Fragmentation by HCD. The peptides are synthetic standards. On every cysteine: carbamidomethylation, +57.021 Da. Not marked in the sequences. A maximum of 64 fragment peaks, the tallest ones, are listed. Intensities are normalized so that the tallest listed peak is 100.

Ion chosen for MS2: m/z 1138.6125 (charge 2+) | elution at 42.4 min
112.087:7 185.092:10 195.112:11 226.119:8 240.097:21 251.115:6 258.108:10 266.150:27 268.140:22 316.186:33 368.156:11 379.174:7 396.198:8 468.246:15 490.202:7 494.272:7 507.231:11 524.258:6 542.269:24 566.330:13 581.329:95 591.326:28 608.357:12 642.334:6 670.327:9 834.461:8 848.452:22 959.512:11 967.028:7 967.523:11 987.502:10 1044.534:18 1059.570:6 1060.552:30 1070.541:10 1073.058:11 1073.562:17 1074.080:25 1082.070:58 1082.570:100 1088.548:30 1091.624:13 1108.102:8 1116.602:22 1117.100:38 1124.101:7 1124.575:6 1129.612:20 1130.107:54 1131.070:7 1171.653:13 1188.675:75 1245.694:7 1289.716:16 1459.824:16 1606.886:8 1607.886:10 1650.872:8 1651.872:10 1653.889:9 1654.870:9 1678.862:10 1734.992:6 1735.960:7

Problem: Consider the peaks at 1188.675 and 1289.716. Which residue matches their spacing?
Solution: Delta = 101.041; match: threonine (T) (residue mass 101.048).

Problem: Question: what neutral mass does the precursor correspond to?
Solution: Applying (m/z − 1.00728) × 2 yields 2275.210 Da.

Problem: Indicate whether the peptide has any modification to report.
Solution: No, nothing to report.

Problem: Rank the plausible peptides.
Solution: {"EQQRQFGLTPPGSLRPPAPSL": "confident, 99%"}

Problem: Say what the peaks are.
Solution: 112.09 = imm(R-17), 185.09 = int. PS, 195.11 = int. PP, 240.10 = b2-18, 258.11 = b2, 266.15 = int. PPA, 316.19 = y3, 368.16 = b3-18, 524.26 = b4-18, 542.27 = b4, 581.33 = y6, 642.33 = a5, 670.33 = b5, 848.45 = b15(2+), 959.51 = a8, 987.50 = b8, 1060.55 = a9, 1070.54 = b9-18, 1073.06 = b20(2+), 1073.56 = b20(2+)+i, 1074.08 = y20(2+), 1088.55 = b9, 1091.62 = y11, 1129.61 = p-18(2+), 1130.11 = p-17(2+), 1171.65 = y12-17, 1188.68 = y12, 1289.72 = y13, 1459.82 = y15, 1606.89 = y16, 1607.89 = y16+i, 1678.86 = b15-17

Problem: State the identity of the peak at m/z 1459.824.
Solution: That's y15 at m/z 1459.824, in other words the last 15 residues (GLTPPGSLRPPAPSL), charge 1+.

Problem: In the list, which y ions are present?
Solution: y3, y6, y11, y12, y13, y15, y16 and y20.

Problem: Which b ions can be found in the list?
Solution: b2, b4, b5, b8, b9, b15 and b20.